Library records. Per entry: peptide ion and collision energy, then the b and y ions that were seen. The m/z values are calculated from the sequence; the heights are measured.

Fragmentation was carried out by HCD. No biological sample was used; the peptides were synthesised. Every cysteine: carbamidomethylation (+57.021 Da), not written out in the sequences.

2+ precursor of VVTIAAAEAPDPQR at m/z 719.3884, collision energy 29
175.119 | 6 y1; 199.144 | 30 b2; 300.192 | 43 b3; 400.230 | 100 y3; 413.276 | 7 b4; 484.313 | 11 b5; 515.257 | 3 y4; 555.350 | 8 b6
569.796 | 1 y11++; 612.310 | 69 y5; 620.320 | 1 y12++; 626.387 | 4 b7; 683.347 | 53 y6; 755.430 | 3 b8; 812.390 | 51 y7; 826.467 | 2 b9
883.427 | 65 y8; 954.464 | 82 y9; 1025.501 | 84 y10; 1138.585 | 14 y11; 1239.633 | 22 y12

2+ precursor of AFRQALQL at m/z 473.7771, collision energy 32
132.102 | 26 y1; 219.113 | 2 b2; 252.140 | 4 b4++; 260.160 | 8 y2; 287.658 | 12 b5++; 344.200 | 5 b6++; 375.214 | 15 b3; 408.230 | 1 b7++
503.272 | 22 b4; 572.340 | 1 y5; 574.310 | 94 b5; 687.394 | 100 b6; 728.441 | 6 y6; 815.452 | 25 b7; 875.510 | 1 y7

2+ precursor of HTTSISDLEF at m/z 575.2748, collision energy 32
166.086 | 100 y1; 239.114 | 8 b2; 270.642 | 3 b5++; 295.129 | 4 y2; 340.162 | 3 b3; 427.194 | 11 b4; 540.278 | 8 b5; 742.337 | 64 b7
984.463 | 16 b9

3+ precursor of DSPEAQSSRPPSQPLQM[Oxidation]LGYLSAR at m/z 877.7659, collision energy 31
175.119 | 33 y1; 203.066 | 11 b2; 246.156 | 9 y2; 333.188 | 20 y3; 429.162 | 34 b4; 446.272 | 25 y4; 500.199 | 26 b5; 527.771 | 18 y9++
609.336 | 20 y5; 628.257 | 10 b6; 632.840 | 40 y11++; 666.357 | 100 y6; 740.385 | 14 y13++; 779.441 | 51 y7; 788.911 | 6 y14++; 837.438 | 36 y15++
915.488 | 11 y16++; 926.476 | 37 y8; 958.422 | 42 b9; 959.004 | 30 y17++; 1002.520 | 73 y18++; 1054.535 | 43 y9; 1066.549 | 65 y19++; 1102.068 | 89 y20++
1166.589 | 50 y21++; 1215.116 | 10 y22++; 1264.672 | 40 y11; 1367.619 | 32 b13; 1673.868 | 5 y15

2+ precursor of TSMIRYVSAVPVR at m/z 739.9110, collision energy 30
175.119 | 100 y1; 189.087 | 5 b2; 320.127 | 20 b3; 371.240 | 41 y3; 470.309 | 11 y4; 541.346 | 12 y5; 589.313 | 23 b5; 628.378 | 41 y6
689.387 | 11 y12++; 727.446 | 24 y7; 752.376 | 6 b6; 890.509 | 53 y8; 1009.514 | 22 b9; 1108.582 | 86 b10; 1304.703 | 38 b12

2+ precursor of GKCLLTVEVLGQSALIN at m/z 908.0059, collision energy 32
133.061 | 63 y1; 186.124 | 32 b2; 246.145 | 100 y2; 346.154 | 22 b3; 459.238 | 40 b4; 557.320 | 10 b10++; 572.323 | 99 b5; 673.370 | 37 b6
728.895 | 11 b14++; 772.439 | 43 b7; 901.481 | 42 b8; 1000.550 | 60 b9; 1113.634 | 48 b10; 1298.714 | 10 b12; 1569.867 | 12 b15

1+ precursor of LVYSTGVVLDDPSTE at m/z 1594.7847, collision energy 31
148.060 | 4 y1; 213.160 | 29 b2; 249.108 | 12 y2; 336.140 | 5 y3; 376.223 | 19 b3; 433.193 | 100 y4; 463.255 | 6 b4; 548.220 | 20 y5
564.303 | 8 b5; 621.324 | 56 b6; 720.393 | 77 b7; 776.331 | 17 y7; 819.461 | 33 b8; 875.399 | 24 y8; 932.545 | 6 b9; 1031.489 | 4 y10
1047.572 | 5 b10; 1162.599 | 6 b11